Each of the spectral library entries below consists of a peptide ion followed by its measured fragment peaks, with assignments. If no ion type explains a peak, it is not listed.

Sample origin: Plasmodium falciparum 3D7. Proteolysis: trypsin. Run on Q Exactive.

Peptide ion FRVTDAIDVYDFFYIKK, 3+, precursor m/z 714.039
```text
918.467, 100 [b8];
690.356, 71 [b6];
619.320, 49 [b5];
1123.582, 21 [y8];
960.518, 20 [y7];
410.171, 19 [int. DFF];
275.208, 19 [y2];
1017.536, 17 [b9];
803.440, 16 [b7];
845.492, 13 [y6];
573.234, 13 [int. YDFF];
551.355, 12 [y4];
187.108, 11 [int. DV-CO];
775.446, 11 [a7];
388.292, 10 [y3];
263.103, 9 [int. DF];
698.422, 8 [y5];
279.097, 8 [int. YD];
229.118, 8 [int. ID];
426.166, 8 [int. YDF];
185.128, 7 [int. AI];
458.207, 7 [int. FFY];
890.473, 7 [a8];
147.113, 7 [y1];
1295.626, 7 [b11];
242.186, 7 [int. IK];
662.362, 7 [a6];
295.144, 7 [int. FF];
1337.679, 6 [y10];
311.139, 6 [int. FY];
235.108, 6 [int. DF-CO];
287.150, 6 [b2-NH3];
257.197, 5 [y2-H2O];
267.149, 5 [int. FF-CO];
283.144, 4 [int. FY-CO];
201.123, 4 [int. VT];
215.103, 4 [int. DV];
1222.651, 4 [y9];
304.177, 4 [b2];
157.133, 4 [int. AI-CO];
251.102, 3 [int. YD-CO];
173.129, 3 [int. VT-CO];
378.165, 3 [int. DVY];
504.293, 3 [b4];
300.155, 3 [int. DAI];
493.193, 2 [int. DVYD]
```
Confidence: 99%